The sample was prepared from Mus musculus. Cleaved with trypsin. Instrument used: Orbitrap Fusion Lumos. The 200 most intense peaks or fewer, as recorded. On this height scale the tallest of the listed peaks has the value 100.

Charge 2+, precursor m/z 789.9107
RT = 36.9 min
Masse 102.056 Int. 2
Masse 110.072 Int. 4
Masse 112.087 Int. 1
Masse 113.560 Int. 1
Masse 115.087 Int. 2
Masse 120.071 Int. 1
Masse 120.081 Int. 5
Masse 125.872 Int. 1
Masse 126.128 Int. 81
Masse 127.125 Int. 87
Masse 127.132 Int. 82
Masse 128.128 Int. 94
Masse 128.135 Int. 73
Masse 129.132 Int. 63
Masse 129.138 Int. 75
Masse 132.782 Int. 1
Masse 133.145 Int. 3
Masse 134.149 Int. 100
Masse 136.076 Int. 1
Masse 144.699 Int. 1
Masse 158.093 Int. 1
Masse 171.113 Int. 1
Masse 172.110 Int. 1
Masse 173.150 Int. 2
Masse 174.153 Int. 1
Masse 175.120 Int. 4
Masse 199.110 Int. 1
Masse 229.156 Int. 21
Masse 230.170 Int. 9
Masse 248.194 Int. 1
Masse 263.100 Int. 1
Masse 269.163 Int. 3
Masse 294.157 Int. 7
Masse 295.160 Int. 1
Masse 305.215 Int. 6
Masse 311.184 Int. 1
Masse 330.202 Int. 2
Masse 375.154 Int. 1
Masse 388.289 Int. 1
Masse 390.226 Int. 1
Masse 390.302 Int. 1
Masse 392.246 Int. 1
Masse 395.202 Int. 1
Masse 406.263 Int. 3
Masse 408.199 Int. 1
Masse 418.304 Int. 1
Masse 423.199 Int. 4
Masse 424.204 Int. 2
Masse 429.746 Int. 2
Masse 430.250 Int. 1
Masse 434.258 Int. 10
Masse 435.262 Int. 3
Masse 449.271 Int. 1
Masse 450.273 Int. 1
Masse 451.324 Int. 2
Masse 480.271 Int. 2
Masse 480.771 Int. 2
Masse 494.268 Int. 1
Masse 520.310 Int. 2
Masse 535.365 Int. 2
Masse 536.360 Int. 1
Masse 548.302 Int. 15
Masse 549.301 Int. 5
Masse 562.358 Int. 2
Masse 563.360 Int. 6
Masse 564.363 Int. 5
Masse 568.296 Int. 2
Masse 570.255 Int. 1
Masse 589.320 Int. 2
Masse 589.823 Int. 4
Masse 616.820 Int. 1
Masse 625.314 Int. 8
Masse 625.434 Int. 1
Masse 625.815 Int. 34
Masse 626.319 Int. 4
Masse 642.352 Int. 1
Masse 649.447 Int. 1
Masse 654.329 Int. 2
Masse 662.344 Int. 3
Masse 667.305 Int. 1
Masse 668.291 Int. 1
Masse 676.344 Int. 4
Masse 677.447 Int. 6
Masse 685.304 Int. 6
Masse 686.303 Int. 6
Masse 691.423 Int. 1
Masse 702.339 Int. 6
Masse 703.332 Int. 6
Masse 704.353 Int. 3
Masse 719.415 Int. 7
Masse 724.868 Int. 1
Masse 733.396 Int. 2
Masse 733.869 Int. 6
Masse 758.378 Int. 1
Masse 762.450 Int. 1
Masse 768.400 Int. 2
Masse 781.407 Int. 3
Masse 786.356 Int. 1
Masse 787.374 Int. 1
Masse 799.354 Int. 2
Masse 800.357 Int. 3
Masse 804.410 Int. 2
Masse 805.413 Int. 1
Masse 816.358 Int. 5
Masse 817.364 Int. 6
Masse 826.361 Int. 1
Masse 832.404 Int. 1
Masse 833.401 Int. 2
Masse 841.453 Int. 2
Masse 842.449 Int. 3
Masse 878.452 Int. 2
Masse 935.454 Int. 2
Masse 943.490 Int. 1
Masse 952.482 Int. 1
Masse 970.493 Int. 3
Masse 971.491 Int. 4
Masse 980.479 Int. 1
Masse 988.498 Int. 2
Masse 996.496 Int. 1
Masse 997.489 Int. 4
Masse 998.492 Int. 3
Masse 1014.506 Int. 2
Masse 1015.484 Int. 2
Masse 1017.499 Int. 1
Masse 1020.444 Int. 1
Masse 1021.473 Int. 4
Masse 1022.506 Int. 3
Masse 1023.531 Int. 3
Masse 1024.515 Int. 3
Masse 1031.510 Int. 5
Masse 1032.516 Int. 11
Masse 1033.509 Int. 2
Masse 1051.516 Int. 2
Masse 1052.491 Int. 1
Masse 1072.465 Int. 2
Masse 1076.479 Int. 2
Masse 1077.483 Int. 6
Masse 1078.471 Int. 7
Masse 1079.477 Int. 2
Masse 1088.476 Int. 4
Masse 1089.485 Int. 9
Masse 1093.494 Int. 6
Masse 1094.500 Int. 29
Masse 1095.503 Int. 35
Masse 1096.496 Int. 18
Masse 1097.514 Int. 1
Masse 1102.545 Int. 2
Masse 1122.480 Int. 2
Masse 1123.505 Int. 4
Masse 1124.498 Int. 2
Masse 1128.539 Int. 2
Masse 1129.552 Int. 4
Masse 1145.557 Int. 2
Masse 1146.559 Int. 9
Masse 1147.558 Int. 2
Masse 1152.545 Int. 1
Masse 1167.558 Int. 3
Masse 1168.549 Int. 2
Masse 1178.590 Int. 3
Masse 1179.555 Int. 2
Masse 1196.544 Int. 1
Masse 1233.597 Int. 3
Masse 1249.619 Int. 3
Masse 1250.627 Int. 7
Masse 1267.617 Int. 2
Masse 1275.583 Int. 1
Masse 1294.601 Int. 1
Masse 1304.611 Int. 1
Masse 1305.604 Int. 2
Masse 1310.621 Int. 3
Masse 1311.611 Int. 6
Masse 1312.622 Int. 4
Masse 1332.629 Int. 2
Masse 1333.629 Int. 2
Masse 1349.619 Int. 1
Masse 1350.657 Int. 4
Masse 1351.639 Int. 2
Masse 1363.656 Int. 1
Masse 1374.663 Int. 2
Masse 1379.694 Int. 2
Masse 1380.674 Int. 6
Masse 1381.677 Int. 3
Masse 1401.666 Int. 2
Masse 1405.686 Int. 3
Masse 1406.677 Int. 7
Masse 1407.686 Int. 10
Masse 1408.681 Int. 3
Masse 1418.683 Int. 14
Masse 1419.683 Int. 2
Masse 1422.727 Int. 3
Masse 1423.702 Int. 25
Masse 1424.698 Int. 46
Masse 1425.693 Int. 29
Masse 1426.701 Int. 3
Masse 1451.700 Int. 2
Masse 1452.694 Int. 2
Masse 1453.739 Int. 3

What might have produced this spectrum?
[+304.2071]-ENPGREFDTPL
P(correct): 95%

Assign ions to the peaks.
229.156 (y2), 330.202 (y3), 1031.510 (y9), 1145.557 (y10), 434.258 (b1), 548.302 (b2), 429.746 (b5++), 494.268 (b6++), 1249.619 (b8), 625.314 (b8++), 1350.657 (b9), 703.332 (y6-H2O), 1014.506 (y9-NH3), 1128.539 (y10-NH3), 841.453 (b5-NH3), 970.493 (b6-NH3), 1333.629 (b9-NH3), 406.263 (a1), 520.310 (a2), 781.407 (parent-NH3++), 102.056 (immonium E), 112.087 (immonium R-NH3), 120.081 (immonium F), 305.215 (tag ion), 126.128 (reporter), 127.125 (reporter), 127.132 (reporter), 128.128 (reporter), 128.135 (reporter), 129.132 (reporter), 129.138 (reporter), 133.145 (reporter), 134.149 (reporter), 430.250 (b5++ isotope), 435.262 (b1 isotope), 549.301 (b2 isotope), 971.491 (b6-NH3 isotope)